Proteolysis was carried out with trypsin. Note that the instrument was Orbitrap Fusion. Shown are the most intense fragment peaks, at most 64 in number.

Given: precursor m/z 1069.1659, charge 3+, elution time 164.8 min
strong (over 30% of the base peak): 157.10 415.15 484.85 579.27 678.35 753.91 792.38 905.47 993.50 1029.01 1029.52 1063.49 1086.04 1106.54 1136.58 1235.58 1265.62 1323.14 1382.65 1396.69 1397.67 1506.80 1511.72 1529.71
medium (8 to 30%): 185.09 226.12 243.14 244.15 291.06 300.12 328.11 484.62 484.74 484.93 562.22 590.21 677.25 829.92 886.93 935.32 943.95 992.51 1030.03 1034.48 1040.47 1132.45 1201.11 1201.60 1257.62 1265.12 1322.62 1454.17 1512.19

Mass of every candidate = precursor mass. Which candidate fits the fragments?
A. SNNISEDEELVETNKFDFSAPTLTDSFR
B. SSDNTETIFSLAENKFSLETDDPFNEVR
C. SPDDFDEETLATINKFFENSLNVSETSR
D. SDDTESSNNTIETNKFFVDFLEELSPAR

Answer: C

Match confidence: very high, 99%
Peak labels: 157.10 (a2), 185.09 (b2), 300.12 (b3), 328.11 (int(PDD)), 415.15 (b4), 562.22 (b5), 579.27 (y5), 590.21 (int(PDDFD)), 677.25 (b6), 678.35 (y6), 792.38 (y7), 905.47 (y8), 935.32 (b8), 992.51 (y9), 993.50 (y17(2+)), 1029.01 (y18(2+)), 1029.52 (y18(2+) isotope), 1063.49 (parent-NH3(3+)), 1106.54 (y10), 1235.58 (y11), 1265.12 (y22(2+)), 1265.62 (y22(2+) isotope), 1322.62 (y23(2+)), 1382.65 (y12), 1511.72 (y13-H2O), 1529.71 (y13)